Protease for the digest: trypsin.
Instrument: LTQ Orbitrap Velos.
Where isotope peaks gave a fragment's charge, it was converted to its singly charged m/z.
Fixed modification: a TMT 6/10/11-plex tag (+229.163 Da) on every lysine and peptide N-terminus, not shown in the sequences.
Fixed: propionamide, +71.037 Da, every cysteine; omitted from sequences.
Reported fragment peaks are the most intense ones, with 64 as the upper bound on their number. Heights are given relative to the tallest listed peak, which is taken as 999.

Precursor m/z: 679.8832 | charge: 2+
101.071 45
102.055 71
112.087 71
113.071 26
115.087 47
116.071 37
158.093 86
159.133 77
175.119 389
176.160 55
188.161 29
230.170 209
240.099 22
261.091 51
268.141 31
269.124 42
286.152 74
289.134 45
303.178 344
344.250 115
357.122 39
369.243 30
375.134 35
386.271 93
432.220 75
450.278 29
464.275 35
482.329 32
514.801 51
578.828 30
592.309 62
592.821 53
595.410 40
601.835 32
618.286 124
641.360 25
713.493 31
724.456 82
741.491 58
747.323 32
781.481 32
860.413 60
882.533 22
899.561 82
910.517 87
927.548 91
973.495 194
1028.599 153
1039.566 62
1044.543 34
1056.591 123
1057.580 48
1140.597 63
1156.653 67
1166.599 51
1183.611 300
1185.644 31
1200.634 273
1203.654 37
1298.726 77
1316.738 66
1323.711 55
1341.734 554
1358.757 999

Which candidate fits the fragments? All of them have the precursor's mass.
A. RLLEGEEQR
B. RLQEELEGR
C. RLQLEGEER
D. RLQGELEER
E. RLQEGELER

Choose A, RLLEGEEQR. The matched b and y ions number 12 for A, 5 for B, 5 for C, 5 for D and 5 for E.

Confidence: almost certain
Marked peaks:
mz,ion
101.071,immonium Q
102.055,immonium E
112.087,immonium R-NH3
158.093,y1-NH3
175.119,y1
230.170,tag ion
286.152,y2-NH3
303.178,y2
386.271,b1
432.220,y3
464.275,b6^2
482.329,b2-NH3
595.410,b3-NH3
618.286,y5
713.493,a4
724.456,b4-NH3
741.491,b4
747.323,y6
781.481,b5-NH3
860.413,y7
910.517,b6-NH3
927.548,b6
973.495,y8
1028.599,a7
1039.566,b7-NH3
1056.591,b7
1358.757,precursor